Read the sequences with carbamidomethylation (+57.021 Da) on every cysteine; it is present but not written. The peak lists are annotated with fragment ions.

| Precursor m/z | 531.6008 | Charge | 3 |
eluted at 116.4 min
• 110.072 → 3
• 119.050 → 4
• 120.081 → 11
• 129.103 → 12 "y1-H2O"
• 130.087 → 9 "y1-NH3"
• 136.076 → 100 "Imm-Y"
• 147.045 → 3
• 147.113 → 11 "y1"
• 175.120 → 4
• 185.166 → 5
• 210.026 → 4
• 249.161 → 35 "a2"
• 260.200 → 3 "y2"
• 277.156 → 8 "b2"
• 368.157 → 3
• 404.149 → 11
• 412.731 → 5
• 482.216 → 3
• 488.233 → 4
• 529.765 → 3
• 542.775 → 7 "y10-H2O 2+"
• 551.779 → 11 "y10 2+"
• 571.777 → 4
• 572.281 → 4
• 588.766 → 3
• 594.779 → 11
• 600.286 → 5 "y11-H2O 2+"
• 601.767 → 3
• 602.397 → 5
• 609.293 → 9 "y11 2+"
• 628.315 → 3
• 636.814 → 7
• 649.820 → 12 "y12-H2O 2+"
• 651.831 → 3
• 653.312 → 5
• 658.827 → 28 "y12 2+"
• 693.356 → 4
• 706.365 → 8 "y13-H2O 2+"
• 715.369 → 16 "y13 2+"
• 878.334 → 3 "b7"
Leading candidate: YLVDYDAIGATLIK, carrying a calcium ion in place of two protons (+37.947 Da) at an undetermined site - 0.90
Precursor neutral mass: 1591.781 Da

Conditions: Enzyme used for proteolysis: trypsin. The instrument was Q Exactive.